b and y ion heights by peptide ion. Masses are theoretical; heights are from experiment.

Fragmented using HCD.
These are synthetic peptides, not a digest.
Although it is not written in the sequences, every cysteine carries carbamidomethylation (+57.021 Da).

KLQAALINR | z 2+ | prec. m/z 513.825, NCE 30
175.1190; 8 y1,
242.1863; 14 b2,
289.1619; 7 y2,
370.2449; 10 b3,
393.2350; 3 y7^2+,
402.2459; 11 y3,
441.2820; 6 b4,
449.7771; 2 y8^2+,
512.3191; 4 b5,
515.3300; 16 y4,
586.3671; 30 y5,
625.4032; 4 b6,
657.4042; 58 y6,
738.4872; 2 b7,
785.4628; 100 y7,
852.5302; 1 b8,
898.5469; 59 y8

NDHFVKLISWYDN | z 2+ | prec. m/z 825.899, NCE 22
133.0608; 5 y1,
248.0877; 10 y2,
367.1360; 19 b3,
411.1510; 33 y3,
514.2045; 14 b4,
597.2303; 14 y4,
613.2729; 24 b5,
620.8273; 10 b10^2+,
684.2624; 33 y5,
702.3589; 33 b11^2+,
711.3643; 48 y11^2+,
741.3679; 10 b6,
759.8724; 100 b12^2+,
768.8777; 10 y12^2+,
854.4519; 14 b7,
967.5359; 48 b8,
1038.5255; 14 y8,
1054.5680; 10 b9,
1137.5939; 10 y9,
1240.6473; 19 b10,
1284.6624; 10 y10

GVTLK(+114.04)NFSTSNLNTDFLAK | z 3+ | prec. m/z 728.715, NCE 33
147.1128; 21 y1,
157.0972; 38 b2,
218.1499; 39 y2,
258.1448; 46 b3,
331.2340; 21 y3,
371.2289; 6 b4,
478.3024; 34 y4,
593.3293; 23 y5,
613.3668; 17 b5,
694.3770; 52 y6,
727.4097; 8 b6,
729.3672; 11 y13^2+,
808.4199; 100 y7,
874.4781; 10 b7,
907.4576; 11 y15^2+,
921.5040; 37 y8,
1019.5156; 5 b18^2+,
1035.5470; 31 y9,
1062.5579; 3 b9,
1122.5790; 29 y10,
1223.6266; 22 y11,
1310.6587; 18 y12,
1457.7271; 7 y13,
1571.7700; 6 y14

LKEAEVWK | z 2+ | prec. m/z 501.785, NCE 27
147.1128; 10 y1,
242.1863; 24 b2,
333.1921; 17 y2,
371.2289; 8 b3,
432.2605; 7 y3,
442.2660; 1 b4,
445.2425; 63 y7^2+,
561.3031; 4 y4,
571.3086; 2 b5,
632.3402; 20 y5,
670.3770; 5 b6,
761.3828; 100 y6,
856.4564; 4 b7,
889.4778; 11 y7

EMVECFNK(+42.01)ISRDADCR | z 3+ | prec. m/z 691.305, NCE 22
261.0904; 16 b2,
335.1496; 9 y2,
360.1588; 5 b3,
396.6745; 2 y6^2+,
440.1905; 12 y7^2+,
450.1765; 2 y3,
489.2014; 2 b4,
496.7325; 8 y8^2+,
521.2137; 2 y4,
581.7853; 6 y9^2+,
636.2406; 3 y5,
638.8068; 25 y10^2+,
712.3410; 46 y11^2+,
792.3417; 82 y6,
856.8776; 100 y13^2+,
869.3822; 2 b14^2+,
906.4118; 57 y14^2+,
971.9321; 1 y15^2+

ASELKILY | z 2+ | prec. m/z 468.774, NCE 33
159.0764; 37 b2,
182.0812; 100 y1,
288.1190; 21 b3,
295.1652; 18 y2,
401.2031; 23 b4,
408.2493; 3 y3,
433.2551; 1 y7^2+,
529.2980; 12 b5,
536.3442; 24 y4,
642.3821; 44 b6,
649.4283; 26 y5,
755.4662; 13 b7,
778.4709; 10 y6,
865.5029; 6 y7

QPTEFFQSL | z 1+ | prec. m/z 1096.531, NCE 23
226.1186; 3 b2,
327.1663; 3 b3,
347.1925; 23 y3,
456.2089; 23 b4,
494.2609; 46 y4,
603.2773; 51 b5,
641.3293; 26 y5,
750.3457; 100 b6,
770.3719; 14 y6,
871.4196; 14 y7,
878.4043; 89 b7,
965.4363; 57 b8,
968.4724; 17 y8

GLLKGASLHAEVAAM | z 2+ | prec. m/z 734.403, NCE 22
150.0583; 3 y1,
171.1128; 2 b2,
221.0954; 3 y2,
284.1969; 4 b3,
292.1326; 2 y3,
391.2010; 4 y4,
412.2918; 1 b4,
439.2664; 1 b9^2+,
474.7849; 4 b10^2+,
520.2435; 2 y5,
539.3062; 21 b11^2+,
540.3504; 2 b6,
588.8404; 53 b12^2+,
591.2807; 2 y6,
592.8082; 3 y12^2+,
624.3589; 80 b13^2+,
649.3503; 5 y13^2+,
659.8775; 100 b14^2+,
728.3396; 5 y7,
740.4665; 4 b8,
841.4236; 1 y8,
877.5254; 4 b9,
928.4557; 2 y9,
948.5625; 2 b10,
1056.5143; 8 y11,
1077.6051; 4 b11,
1176.6736; 3 b12,
1184.6093; 2 y12,
1247.7107; 2 b13

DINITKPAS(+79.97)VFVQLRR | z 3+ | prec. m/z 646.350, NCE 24
175.1190; 4 y1,
229.1183; 17 b2,
343.1612; 47 b3,
456.2453; 14 b4,
459.2876; 19 y7^2+,
557.2930; 9 b5,
626.8317; 38 y10^2+,
690.8792; 19 y11^2+,
741.4031; 100 y12^2+,
797.9451; 29 y13^2+,
854.9666; 67 y14^2+,
881.9662; 5 b15^2+

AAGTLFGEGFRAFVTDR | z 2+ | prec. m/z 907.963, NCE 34
143.0815; 7 b2,
175.1190; 100 y1,
200.1030; 7 b3,
290.1459; 6 y2,
301.1506; 23 b4,
391.1936; 8 y3,
414.2347; 4 b5,
490.2620; 9 y4,
534.7829; 44 y9^2+,
599.3042; 3 y10^2+,
627.8149; 6 y11^2+,
637.3304; 8 y5,
701.3491; 7 y12^2+,
708.3675; 17 y6,
757.8912; 4 y13^2+,
808.4150; 5 y14^2+,
836.9257; 12 y15^2+,
872.4443; 3 y16^2+,
1107.5582; 9 b11,
1178.5953; 4 b12,
1325.6637; 6 b13,
1424.7321; 6 b14,
1525.7798; 3 b15,
1640.8068; 66 b16

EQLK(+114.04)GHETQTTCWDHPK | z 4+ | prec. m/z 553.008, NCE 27
147.1128; 8 y1,
191.1159; 7 y3^2+,
244.1656; 47 y2,
248.6293; 2 y4^2+,
258.1085; 17 b2,
341.6690; 13 y5^2+,
371.1925; 2 b3,
381.2245; 17 y3,
421.6843; 25 y6^2+,
472.2082; 9 y7^2+,
496.2514; 38 y4,
519.2542; 11 b8^2+,
522.7320; 6 y8^2+,
532.9001; 32 y13^3+,
583.2834; 6 b9^2+,
613.6128; 30 y14^3+,
633.8073; 8 b10^2+,
637.2852; 9 y10^2+,
651.3075; 60 y15^3+,
682.3307; 86 y5,
684.3311; 11 b11^2+,
688.3060; 7 b16^3+,
693.9937; 6 y16^3+,
701.8065; 8 y11^2+,
798.8466; 10 y13^2+,
842.3614; 100 y6,
919.9156; 3 y14^2+,
943.4091; 23 y7,
1044.4568; 10 y8

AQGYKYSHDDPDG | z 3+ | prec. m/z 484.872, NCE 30
191.0663; 9 y2,
200.1030; 40 b2,
257.1244; 8 b3,
288.1190; 17 y3,
328.1195; 5 y6^2+,
403.1460; 2 y4,
420.1878; 2 b4,
468.2221; 2 b8^2+,
517.2147; 2 y9^2+,
525.7356; 7 b9^2+,
583.2491; 100 b10^2+,
627.2571; 7 y11^2+,
631.7755; 6 b11^2+,
689.2889; 26 b12^2+,
742.2639; 2 y7,
905.3271; 3 y8,
1050.4640; 2 b9,
1165.4908; 2 b10

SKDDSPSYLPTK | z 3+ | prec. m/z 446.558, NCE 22
147.1128; 9 y1,
173.1103; 5 y3^2+,
216.1343; 7 b2,
229.6523; 5 y4^2+,
248.1605; 6 y2,
267.1137; 7 b5^2+,
311.1840; 8 y5^2+,
315.6401; 22 b6^2+,
331.1612; 3 b3,
345.2133; 100 y3,
359.1561; 14 b7^2+,
403.2263; 76 y7^2+,
440.6878; 8 b8^2+,
446.1881; 26 b4,
458.2973; 40 y4,
497.2298; 5 b9^2+,
533.2202; 62 b5,
621.3607; 61 y5,
625.8168; 1 y11^2+,
630.2729; 1 b6,
708.3926; 50 y6,
717.3050; 19 b7,
805.4454; 11 y7,
880.3683; 25 b8,
993.4524; 1 b9